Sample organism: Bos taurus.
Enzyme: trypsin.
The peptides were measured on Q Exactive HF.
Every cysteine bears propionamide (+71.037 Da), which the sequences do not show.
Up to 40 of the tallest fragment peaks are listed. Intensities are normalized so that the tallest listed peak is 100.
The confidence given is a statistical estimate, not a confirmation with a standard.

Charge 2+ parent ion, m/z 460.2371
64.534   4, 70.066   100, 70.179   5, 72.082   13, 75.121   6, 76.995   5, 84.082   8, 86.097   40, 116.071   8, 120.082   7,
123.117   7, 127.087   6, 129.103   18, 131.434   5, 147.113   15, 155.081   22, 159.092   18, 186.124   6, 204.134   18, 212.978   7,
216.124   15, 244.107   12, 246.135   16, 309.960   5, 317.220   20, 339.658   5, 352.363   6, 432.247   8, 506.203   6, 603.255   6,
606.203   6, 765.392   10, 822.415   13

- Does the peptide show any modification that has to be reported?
  No reportable modification.

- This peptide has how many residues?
  8 residues long.

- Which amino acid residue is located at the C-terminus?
  It is lysine (K).

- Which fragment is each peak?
  70.066: imm(P), 86.097: imm(L/I), 155.081: b2, 317.220: y3, 204.134: y2, 159.092: imm(W), 129.103: y1-H2O, 147.113: y1, 822.415: y7, 244.107: internal GW, 765.392: y6, 432.247: y4, 84.082: imm(K-NH3), 120.082: imm(F), 603.255: b5, 506.203: internal GWFD, 186.124: y2-H2O, 127.087: a2

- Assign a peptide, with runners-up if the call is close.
  PGWFDIGK
Match probability: 99%

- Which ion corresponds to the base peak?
  It is imm(P) at m/z 70.066: the immonium ion of proline.

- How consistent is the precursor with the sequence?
  That is an error of -0.3 ppm, since the calculated m/z is 460.2373.